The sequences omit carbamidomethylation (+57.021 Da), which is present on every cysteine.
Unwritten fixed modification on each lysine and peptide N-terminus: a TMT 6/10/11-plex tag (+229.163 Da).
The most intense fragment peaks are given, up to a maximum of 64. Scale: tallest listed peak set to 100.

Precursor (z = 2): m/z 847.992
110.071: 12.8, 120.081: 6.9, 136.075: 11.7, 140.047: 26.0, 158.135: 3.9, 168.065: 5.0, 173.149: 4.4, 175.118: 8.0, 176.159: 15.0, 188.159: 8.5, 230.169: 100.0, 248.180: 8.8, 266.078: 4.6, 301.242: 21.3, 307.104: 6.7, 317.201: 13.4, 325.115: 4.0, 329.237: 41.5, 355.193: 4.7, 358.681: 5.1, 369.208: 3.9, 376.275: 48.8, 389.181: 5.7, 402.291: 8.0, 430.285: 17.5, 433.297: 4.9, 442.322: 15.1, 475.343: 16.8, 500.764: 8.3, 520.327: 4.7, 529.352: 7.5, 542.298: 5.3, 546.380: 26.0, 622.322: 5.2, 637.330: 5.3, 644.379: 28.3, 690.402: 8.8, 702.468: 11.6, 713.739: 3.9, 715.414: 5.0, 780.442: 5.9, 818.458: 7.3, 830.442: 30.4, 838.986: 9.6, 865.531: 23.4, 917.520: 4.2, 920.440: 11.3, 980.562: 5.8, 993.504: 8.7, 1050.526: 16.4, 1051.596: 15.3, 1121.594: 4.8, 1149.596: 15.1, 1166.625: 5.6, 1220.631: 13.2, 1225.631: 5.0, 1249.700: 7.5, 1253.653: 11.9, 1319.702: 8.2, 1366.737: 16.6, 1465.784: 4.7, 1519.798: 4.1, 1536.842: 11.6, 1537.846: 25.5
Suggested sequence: VLSDADYGVAVK (prob. 0.99)
Modifications: only the fixed ones; Theoretical neutral mass: 1693.9656 Da; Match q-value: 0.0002; Organism: Nematostella vectensis; Measured neutral mass: 1693.969 Da; Residues whose order the peaks leave open: none
Fragment annotation: 230.169 cleaved tag, 376.275 y1, 329.237 b1, 830.442 b6, 644.379 b4, 546.380 y3, 865.531 y6, 301.242 a1, 475.343 y2, 1366.737 y11, 1050.526 b8, 1051.596 y8, 442.322 b2, 1149.596 b9, 1220.631 b10, 1253.653 y10, 136.075 Imm-Y, 702.468 y5, 838.986 prec-H2O^2+, 993.504 b7, 1319.702 b11, 529.352 b3, 980.562 y7, 1166.625 y9, 715.414 b5, 1121.594 a9

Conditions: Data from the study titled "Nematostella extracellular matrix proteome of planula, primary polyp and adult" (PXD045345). Organism(s): Nematostella vectensis. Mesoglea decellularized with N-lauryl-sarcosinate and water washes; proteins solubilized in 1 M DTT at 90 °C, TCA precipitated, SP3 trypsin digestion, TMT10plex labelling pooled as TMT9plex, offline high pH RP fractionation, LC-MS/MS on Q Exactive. Experimental condition: material: decellularized mesoglea (extracellular matrix). The sample was digested using trypsin. Analysis was carried out on Q Exactive.